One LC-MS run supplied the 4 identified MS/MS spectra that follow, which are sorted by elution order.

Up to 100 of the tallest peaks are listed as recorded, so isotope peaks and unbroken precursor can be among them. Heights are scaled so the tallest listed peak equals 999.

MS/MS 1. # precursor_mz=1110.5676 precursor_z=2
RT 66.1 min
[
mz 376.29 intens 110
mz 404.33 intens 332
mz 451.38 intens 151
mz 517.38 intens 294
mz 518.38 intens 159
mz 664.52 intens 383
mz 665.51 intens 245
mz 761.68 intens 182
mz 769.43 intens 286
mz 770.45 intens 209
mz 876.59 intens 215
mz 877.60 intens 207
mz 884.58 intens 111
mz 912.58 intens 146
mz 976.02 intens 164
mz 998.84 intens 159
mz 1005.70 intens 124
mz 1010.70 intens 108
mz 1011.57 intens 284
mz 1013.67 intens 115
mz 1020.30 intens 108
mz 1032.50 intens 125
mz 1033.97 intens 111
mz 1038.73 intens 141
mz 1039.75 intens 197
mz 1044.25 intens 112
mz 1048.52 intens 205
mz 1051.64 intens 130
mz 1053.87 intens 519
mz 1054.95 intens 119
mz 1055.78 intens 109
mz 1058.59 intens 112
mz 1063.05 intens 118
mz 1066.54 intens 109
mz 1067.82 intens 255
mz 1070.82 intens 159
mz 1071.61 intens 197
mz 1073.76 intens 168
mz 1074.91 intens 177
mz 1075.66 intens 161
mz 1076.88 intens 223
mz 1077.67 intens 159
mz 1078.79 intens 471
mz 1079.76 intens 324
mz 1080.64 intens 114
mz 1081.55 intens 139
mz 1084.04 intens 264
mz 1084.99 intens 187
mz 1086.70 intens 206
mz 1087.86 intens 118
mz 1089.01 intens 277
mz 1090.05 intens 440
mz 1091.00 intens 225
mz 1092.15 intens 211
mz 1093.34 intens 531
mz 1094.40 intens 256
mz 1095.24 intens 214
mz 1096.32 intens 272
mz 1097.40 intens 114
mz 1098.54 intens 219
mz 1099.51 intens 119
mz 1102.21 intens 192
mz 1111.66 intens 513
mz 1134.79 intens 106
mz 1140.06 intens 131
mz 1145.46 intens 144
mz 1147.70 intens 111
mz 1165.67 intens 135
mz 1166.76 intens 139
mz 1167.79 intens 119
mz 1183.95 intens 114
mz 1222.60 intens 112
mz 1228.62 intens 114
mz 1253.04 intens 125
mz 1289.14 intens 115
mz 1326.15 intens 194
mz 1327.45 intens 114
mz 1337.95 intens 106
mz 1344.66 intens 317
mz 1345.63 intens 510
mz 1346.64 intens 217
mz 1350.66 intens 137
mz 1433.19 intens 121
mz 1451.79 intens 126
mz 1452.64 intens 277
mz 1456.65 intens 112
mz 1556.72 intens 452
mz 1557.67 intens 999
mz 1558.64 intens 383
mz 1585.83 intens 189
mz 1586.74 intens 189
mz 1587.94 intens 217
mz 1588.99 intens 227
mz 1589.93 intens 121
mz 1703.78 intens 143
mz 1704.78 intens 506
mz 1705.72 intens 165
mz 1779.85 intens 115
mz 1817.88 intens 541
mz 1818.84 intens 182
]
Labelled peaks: 1556.72 y14+, 664.52 b3+, 404.33 b1+, 1344.66 y12+, 517.38 b2+, 769.43 y7+, 876.59 b5+, 1703.78 y15+, 1451.79 b10+, 1013.67 y9+, 1058.59 b7-H2O+, 884.58 y8+, 376.29 a1+
Interpretation: [TMTpro]-VIFPDAEMEDVNNPGLR (prob. 0.99)

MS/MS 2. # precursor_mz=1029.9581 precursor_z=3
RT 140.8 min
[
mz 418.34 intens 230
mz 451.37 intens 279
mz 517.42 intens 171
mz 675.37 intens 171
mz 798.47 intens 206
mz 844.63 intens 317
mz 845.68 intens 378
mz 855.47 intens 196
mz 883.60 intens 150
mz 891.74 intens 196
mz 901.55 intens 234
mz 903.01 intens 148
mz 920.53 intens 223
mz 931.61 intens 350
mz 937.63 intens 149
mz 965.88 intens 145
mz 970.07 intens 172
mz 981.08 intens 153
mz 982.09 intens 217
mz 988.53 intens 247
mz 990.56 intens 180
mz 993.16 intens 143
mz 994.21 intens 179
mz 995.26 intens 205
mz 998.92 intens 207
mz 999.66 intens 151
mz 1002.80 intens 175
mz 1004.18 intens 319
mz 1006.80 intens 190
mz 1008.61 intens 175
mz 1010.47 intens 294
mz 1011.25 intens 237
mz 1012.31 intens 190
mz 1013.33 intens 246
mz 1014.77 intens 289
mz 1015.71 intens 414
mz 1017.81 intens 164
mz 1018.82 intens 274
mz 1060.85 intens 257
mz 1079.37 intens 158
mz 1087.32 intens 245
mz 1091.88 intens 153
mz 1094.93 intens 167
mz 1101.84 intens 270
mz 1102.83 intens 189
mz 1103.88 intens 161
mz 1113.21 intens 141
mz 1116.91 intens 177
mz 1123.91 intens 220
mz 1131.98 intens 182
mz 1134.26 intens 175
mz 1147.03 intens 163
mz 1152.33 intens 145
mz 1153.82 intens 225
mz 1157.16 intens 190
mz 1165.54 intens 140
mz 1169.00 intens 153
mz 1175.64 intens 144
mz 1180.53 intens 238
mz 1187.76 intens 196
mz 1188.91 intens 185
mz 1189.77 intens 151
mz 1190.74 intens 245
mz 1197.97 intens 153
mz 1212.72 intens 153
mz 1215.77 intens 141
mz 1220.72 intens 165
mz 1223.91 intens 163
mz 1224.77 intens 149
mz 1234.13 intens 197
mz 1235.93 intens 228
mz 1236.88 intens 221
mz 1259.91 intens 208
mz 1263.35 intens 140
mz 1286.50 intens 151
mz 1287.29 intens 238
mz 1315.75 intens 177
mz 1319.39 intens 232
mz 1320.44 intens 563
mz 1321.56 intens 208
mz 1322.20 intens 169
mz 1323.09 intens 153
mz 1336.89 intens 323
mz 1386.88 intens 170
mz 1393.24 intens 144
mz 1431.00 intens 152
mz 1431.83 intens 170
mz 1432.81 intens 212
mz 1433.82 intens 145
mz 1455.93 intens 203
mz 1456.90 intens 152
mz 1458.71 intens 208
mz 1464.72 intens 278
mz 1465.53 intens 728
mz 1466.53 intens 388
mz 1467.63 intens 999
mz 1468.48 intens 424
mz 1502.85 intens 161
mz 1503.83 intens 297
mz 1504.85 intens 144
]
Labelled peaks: 931.61 b6+, 844.63 b5+, 451.37 y1+, 1101.84 y4+, 1319.39 b19++, 418.34 b1+, 1235.93 y17++, 1187.76 b8+, 1102.83 y4+ M+1, 1188.91 b8+ M+1, 994.21 b16++, 517.42 b2+, 1431.83 y7+, 1502.85 y8+, 1079.37 y14++, 1286.50 y18++, 883.60 y2+
Interpretation: [TMTpro]-LVTLISQQATLLASNEAFK[TMTpro]K[TMTpro] (prob. 0.90)

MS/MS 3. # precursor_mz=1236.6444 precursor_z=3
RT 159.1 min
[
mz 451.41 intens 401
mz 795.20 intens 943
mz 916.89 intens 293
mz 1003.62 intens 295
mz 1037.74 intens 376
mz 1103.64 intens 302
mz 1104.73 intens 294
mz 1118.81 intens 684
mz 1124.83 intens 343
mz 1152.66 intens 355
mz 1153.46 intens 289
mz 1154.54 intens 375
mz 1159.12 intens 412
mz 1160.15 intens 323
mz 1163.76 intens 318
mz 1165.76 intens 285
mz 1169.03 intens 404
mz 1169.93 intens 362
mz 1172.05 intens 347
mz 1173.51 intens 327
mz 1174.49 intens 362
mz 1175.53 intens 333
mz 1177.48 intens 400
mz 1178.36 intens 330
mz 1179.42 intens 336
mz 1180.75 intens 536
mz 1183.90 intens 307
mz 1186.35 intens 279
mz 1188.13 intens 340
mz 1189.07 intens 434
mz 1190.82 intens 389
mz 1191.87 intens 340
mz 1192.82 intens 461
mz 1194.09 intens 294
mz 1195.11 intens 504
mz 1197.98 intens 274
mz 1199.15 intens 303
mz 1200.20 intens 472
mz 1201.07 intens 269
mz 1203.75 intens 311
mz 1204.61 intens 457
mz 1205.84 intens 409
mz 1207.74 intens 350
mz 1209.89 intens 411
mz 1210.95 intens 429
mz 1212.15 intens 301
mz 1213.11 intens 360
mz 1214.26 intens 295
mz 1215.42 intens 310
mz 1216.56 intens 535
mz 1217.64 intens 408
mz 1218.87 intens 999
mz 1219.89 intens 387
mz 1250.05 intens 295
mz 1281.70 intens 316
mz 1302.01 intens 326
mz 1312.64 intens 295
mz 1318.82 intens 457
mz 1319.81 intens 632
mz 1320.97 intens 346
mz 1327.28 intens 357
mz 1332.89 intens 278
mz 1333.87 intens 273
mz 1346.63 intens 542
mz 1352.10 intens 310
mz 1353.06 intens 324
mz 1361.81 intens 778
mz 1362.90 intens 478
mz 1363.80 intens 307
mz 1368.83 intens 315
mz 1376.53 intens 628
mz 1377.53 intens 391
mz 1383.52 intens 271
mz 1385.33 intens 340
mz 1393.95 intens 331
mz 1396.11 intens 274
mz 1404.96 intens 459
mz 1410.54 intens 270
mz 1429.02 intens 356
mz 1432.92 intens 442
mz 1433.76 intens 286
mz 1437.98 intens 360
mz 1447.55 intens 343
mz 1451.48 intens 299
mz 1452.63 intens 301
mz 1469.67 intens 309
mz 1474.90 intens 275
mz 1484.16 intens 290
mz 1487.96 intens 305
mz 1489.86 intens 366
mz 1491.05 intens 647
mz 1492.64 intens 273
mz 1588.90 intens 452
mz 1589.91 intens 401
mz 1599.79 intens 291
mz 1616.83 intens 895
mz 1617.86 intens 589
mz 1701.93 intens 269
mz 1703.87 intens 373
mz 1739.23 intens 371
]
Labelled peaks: 1218.87 y12+, 1616.83 y16+, 1361.81 b10+, 1319.81 y13+, 1617.86 y16+ M+1, 1195.11 b20++, 1362.90 b10+ M+1, 1588.90 b12+, 1432.92 y14+, 1589.91 b12+ M+1, 1219.89 y12+ M+1, 1703.87 y17+, 1739.23 b31++, 1489.86 b11+, 1174.49 y23++, 1320.97 y13+ M+1, 1103.64 y11+, 1451.48 b25-H2O++, 1599.79 y16-NH3+, 1433.76 y14+ M+1, 1186.35 b20-H2O++, 1701.93 b13+
Interpretation: [TMTpro]-ILASWTNSAIQVLESSSPSLTDSLNGNSSIVGR (prob. 0.90)

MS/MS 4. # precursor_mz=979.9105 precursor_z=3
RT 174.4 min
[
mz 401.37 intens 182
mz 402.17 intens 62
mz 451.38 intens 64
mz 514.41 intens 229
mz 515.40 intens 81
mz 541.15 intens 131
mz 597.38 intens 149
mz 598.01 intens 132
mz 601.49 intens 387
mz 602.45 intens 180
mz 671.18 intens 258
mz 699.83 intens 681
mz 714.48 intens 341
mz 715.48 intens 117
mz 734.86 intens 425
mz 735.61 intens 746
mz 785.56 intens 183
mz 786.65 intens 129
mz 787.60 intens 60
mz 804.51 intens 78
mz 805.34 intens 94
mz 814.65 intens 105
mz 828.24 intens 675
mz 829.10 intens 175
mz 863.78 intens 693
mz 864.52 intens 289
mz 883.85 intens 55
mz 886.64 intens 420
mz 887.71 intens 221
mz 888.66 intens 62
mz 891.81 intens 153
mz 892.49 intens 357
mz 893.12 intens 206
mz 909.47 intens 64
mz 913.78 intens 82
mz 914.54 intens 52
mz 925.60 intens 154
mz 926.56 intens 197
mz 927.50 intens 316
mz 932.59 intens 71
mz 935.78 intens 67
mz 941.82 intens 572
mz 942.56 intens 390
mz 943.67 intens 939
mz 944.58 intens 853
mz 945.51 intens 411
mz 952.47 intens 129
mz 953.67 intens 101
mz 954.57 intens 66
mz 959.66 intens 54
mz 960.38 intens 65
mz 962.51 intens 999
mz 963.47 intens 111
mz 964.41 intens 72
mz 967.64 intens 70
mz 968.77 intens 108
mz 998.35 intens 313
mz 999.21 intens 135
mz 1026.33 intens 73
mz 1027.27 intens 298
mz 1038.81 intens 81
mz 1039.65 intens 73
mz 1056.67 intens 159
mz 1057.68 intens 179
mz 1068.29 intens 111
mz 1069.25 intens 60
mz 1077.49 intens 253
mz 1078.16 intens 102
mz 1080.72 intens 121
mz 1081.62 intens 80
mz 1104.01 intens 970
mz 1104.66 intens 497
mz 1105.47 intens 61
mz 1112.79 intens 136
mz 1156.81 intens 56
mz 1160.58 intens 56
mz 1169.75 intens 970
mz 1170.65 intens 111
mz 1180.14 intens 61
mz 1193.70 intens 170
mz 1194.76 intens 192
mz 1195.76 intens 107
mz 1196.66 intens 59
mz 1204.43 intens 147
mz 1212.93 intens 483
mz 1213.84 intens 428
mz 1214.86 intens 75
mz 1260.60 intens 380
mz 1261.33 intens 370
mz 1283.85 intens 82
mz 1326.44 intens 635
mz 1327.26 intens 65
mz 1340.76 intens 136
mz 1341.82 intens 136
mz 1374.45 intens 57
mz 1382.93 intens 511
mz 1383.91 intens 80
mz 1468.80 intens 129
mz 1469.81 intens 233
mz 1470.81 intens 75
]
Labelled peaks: 943.67 y9+, 735.61 y14++, 863.78 b13++, 828.24 b12++, 941.82 b15++, 1212.93 b21++ or y12+, 886.64 y8+, 601.49 y5+, 892.49 b14++, 714.48 y6+, 998.35 b16++, 1077.49 b18++, 1469.81 y14+, 514.41 y4+, 887.71 y8+ M+1, 785.56 y7+, 401.37 y3+, 602.45 y5+ M+1, 1193.70 b8+, 1056.67 y10+, 1112.79 b19++, 1341.82 b9+ M+1, 1340.76 b9+, 1468.80 b11+, 1080.72 b7+, 715.48 y6+ M+1, 1283.85 y13+, 1081.62 b7+ M+1, 804.51 b5+, 1470.81 y14+ M+1, 932.59 b15-H2O++, 967.64 b6+
Interpretation: [TMTpro]-DIGTLYLLFGAWAGVLGTALSLLIR (prob. 0.99)

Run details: The sample is from Homo sapiens. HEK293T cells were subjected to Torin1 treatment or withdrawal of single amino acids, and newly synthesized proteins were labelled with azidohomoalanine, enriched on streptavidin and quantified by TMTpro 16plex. The sample: strain: HEK293T; material: cultured cells; extract: AHA-labelled newly synthesized proteins, streptavidin enrichment. Digestion of the proteins employed trypsin. Instrument and fragmentation method: Orbitrap Fusion Lumos, CID. Fragment masses are of low resolution, good to about 0.5 m/z.